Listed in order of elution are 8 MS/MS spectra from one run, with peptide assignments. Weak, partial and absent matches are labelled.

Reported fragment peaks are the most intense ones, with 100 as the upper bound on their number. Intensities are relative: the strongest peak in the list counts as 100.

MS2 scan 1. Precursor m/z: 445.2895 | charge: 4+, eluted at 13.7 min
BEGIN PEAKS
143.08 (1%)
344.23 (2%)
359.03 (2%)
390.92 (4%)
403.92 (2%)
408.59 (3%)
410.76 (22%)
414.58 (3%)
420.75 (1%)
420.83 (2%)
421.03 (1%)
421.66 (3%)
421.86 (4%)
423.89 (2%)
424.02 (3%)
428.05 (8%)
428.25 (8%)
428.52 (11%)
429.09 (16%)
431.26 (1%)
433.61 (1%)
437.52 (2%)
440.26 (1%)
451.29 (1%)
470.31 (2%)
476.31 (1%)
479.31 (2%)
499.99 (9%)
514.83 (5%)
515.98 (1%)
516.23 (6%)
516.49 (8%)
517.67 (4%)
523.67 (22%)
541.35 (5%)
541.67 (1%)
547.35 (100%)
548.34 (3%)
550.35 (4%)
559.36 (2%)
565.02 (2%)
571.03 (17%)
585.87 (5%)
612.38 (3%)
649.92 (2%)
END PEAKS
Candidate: no confident match

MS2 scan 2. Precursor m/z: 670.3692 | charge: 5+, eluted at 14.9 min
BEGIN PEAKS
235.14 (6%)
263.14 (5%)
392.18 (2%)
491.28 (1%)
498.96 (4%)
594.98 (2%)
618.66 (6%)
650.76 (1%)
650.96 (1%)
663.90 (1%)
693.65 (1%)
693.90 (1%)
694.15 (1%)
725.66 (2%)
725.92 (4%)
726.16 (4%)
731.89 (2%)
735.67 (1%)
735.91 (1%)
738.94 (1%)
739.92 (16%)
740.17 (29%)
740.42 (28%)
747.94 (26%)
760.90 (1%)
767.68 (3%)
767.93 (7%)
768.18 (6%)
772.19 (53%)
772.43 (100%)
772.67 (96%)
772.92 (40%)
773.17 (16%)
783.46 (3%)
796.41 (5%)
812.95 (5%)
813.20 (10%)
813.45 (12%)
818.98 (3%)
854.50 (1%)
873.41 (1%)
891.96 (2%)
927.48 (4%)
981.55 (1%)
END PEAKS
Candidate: VYEGGAPAGAPKKSGGAAAAAAPAPAAEAGGKGKKGKK
Est. probability: 60%
Peak identities:
- y16(2+), 747.94
- a2, 235.14
- b22(3+), 618.66
- b2, 263.14
- y16(3+), 498.96
- b22(2+), 927.48
- y17(2+), 783.46
- y18(2+), 818.98
- b3, 392.18
- b21(2+), 891.96
- b21(3+), 594.98
- y14(2+), 663.90
- y19(2+), 854.50
- y16-H2O(2+), 738.94
- b10, 873.41

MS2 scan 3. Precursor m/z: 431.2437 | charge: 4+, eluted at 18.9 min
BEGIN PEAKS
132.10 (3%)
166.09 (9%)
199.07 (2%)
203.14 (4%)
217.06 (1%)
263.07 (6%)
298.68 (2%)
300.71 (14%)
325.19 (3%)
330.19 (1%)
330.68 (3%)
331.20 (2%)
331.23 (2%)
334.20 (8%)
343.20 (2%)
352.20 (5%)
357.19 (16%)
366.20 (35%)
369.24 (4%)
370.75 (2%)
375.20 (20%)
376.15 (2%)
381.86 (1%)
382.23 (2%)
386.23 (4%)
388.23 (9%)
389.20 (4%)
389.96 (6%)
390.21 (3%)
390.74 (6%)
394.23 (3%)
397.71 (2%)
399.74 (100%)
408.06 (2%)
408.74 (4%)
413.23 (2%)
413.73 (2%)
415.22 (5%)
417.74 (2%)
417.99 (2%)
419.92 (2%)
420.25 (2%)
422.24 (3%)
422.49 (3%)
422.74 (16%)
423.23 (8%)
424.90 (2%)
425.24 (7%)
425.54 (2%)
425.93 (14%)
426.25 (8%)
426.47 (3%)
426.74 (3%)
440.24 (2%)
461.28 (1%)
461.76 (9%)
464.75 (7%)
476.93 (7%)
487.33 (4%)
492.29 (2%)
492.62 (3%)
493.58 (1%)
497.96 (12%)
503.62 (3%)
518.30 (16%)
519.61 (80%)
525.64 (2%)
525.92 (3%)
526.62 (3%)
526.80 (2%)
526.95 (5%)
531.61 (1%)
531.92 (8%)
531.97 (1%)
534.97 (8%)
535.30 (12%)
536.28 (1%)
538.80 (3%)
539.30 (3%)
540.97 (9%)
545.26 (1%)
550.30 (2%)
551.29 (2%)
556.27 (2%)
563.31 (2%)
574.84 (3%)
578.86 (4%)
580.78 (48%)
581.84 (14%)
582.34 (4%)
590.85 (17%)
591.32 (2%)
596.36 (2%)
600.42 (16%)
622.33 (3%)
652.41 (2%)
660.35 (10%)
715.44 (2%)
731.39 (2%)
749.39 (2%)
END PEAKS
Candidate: TEKTNLLNTKRKEF
Est. probability: 85%
Peak identities:
- y8(2+), 518.30
- y12(3+), 497.96
- y7(2+), 461.76
- y1, 166.09
- y13(3+), 540.97
- precursor-H2O(4+), 426.74
- y9(2+), 574.84
- b5-H2O, 556.27

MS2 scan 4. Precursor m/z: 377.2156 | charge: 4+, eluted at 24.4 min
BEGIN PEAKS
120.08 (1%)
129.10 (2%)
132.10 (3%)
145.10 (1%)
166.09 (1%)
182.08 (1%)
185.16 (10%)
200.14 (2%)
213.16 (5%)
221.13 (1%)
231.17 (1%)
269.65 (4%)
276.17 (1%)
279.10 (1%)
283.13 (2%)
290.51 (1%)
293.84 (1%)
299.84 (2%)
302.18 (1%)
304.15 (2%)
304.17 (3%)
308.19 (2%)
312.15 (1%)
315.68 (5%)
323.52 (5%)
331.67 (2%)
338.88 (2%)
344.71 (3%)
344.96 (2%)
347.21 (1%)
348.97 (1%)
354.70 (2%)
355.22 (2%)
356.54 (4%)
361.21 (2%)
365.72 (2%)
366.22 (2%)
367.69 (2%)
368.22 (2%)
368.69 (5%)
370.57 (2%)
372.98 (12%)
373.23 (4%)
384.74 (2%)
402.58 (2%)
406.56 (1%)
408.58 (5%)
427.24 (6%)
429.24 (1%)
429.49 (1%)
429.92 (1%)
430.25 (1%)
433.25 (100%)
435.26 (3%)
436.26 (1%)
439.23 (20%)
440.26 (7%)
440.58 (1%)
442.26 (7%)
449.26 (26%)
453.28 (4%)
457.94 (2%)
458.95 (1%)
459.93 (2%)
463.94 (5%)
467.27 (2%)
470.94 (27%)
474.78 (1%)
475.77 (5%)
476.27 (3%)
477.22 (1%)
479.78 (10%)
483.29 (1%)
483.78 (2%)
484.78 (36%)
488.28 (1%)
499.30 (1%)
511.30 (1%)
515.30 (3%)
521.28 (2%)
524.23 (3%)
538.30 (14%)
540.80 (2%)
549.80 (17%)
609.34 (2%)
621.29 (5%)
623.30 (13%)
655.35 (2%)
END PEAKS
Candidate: KLRIQEEAVRTY
Est. probability: 95%
Peak identities:
- b8(2+), 484.78
- b7(2+), 449.26
- y3, 439.23
- y4, 538.30
- b11(3+), 442.26
- b7-H2O(2+), 440.26
- b8-H2O(2+), 475.77
- b10(3+), 408.58
- b8(3+), 323.52
- y4(2+), 269.65
- b9(3+), 356.54
- b8-NH3(2+), 476.27
- y2, 283.13
- y5, 609.34
- b6(2+), 384.74
- b7(3+), 299.84
- y1, 182.08

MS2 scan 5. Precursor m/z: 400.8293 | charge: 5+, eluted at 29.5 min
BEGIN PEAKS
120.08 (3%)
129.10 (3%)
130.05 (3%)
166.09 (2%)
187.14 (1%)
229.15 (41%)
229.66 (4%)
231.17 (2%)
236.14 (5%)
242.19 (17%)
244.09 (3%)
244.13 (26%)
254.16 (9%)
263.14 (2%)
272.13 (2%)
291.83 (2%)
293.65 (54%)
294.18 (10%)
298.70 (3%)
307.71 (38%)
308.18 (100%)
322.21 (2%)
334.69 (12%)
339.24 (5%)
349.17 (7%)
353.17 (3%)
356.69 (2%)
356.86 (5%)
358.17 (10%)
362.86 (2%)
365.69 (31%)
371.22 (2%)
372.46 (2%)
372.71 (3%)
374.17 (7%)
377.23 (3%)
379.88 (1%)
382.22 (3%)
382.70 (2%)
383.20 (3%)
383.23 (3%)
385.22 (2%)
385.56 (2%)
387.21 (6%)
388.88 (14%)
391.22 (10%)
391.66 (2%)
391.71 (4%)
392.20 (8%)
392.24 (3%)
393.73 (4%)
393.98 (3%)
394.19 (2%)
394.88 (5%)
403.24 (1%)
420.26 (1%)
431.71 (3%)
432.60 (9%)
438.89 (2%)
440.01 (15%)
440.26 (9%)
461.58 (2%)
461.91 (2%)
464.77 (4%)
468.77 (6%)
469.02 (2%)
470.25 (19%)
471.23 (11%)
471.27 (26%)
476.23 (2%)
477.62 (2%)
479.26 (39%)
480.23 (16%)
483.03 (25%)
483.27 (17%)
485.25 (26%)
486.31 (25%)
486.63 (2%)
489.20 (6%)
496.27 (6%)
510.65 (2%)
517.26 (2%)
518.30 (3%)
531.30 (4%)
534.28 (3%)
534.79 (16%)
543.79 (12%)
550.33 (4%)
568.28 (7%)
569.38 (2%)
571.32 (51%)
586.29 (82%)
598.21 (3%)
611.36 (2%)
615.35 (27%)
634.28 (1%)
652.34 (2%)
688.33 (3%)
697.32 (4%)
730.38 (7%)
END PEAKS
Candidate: unassigned

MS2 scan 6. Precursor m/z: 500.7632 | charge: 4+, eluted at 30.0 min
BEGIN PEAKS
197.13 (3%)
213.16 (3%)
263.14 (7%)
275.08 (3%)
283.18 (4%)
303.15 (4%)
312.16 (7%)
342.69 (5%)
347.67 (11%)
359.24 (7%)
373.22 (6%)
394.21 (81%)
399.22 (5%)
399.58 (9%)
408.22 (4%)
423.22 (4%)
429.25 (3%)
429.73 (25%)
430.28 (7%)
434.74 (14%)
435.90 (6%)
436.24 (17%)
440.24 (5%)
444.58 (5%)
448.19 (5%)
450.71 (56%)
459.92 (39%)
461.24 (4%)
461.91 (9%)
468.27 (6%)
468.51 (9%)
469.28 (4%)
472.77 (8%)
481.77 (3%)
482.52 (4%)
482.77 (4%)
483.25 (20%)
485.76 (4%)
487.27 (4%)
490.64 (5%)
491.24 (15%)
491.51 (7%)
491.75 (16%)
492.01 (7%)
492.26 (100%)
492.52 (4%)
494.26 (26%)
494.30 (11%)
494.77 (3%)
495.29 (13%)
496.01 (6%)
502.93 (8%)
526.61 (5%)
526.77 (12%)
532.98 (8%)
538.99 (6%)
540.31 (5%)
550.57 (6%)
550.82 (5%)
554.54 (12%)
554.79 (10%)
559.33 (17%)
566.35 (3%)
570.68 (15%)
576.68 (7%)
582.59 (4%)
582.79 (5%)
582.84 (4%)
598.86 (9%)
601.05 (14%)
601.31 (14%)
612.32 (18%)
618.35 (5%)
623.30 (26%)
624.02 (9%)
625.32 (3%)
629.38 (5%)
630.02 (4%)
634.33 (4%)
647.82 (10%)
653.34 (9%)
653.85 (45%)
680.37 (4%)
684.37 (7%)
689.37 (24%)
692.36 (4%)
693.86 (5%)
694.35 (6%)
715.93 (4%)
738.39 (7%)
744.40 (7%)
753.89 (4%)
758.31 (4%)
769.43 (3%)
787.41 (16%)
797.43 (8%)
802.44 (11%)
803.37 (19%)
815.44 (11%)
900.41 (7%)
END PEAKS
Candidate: VLPKPIKGGDGDEAEAKEF
Est. probability: 90%
Peak identities:
- b13(2+), 653.85
- b14(3+), 459.92
- y4, 494.26
- y5, 623.30
- b14(2+), 689.37
- b18(3+), 612.32
- b13(3+), 436.24
- y6(2+), 347.67
- b15(3+), 502.93
- y5(2+), 312.16
- b16(3+), 526.61
- b14-H2O(2+), 680.37
- y3, 423.22
- y5-H2O(2+), 303.15
- y18(3+), 634.33
- b15(2+), 753.89
- b2, 213.16

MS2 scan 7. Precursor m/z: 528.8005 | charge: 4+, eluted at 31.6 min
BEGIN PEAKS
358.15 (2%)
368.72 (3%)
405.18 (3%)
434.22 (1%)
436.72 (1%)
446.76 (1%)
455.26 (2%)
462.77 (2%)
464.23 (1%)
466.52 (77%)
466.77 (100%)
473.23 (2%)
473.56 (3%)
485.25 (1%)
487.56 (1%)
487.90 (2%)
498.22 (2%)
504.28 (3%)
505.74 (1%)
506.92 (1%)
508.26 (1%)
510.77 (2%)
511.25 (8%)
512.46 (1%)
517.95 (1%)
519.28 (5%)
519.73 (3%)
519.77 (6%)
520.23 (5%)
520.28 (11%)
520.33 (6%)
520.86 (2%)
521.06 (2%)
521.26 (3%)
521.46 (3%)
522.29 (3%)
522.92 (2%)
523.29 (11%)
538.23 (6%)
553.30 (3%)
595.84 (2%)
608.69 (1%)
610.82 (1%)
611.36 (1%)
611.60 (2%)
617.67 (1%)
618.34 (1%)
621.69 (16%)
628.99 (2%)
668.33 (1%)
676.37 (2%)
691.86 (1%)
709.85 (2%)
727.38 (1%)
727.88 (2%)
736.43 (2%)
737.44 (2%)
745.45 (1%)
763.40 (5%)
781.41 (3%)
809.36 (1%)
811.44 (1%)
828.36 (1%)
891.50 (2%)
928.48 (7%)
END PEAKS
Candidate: not identified

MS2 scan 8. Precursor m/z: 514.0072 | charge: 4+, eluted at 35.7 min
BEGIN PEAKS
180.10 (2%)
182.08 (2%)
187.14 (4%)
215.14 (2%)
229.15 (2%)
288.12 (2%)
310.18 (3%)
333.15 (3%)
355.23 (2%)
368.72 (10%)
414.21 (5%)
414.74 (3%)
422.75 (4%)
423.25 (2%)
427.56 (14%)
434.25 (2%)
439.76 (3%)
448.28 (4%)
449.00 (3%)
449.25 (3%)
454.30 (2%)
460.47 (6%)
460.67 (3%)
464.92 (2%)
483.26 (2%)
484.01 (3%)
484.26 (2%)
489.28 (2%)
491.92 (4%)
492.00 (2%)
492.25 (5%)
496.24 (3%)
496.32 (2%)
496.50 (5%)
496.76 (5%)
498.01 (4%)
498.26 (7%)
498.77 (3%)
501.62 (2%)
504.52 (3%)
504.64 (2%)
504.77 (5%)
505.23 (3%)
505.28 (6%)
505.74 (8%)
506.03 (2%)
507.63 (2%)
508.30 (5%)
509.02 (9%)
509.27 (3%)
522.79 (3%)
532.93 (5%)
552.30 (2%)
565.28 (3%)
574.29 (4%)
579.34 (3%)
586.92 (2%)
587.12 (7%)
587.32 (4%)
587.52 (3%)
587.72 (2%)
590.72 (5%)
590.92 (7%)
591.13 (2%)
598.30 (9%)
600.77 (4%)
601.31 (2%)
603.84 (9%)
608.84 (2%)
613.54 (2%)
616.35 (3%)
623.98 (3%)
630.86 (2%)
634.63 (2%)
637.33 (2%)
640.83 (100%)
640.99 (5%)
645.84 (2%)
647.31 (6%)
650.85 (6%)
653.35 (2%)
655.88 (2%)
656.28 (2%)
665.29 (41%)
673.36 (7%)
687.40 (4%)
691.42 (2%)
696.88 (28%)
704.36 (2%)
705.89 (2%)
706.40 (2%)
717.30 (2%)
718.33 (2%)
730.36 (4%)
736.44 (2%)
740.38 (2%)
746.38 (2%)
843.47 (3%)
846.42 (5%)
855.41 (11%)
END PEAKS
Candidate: LM(ox)VPHGEGGDAEARRSELL
Est. probability: 75%
Peak identities:
- y17(3+), 598.30
- precursor-CH4SO(4+) iso1, 498.26
- y18(3+), 647.31
- y15(3+), 532.93
- y7(2+), 422.75
- precursor-CH4SO(4+), 498.01
- y14(2+), 730.36
- y9(2+), 522.79
- y16(3+), 565.28
- y12(2+), 637.33

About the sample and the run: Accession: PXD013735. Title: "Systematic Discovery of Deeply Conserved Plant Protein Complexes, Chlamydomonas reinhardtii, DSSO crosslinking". Derived from Chlamydomonas reinhardtii. The sample: run type: fraction series; strain: UTEX 90; material: whole-cell native extract; treatment: DSSO crosslinking (0.5 mM, 1 hour); extract: size exclusion chromatography fraction of native extract; fraction: SEC fraction 6. Digestion enzyme: chymotrypsin. Data were collected with CID fragmentation on Orbitrap Fusion Lumos.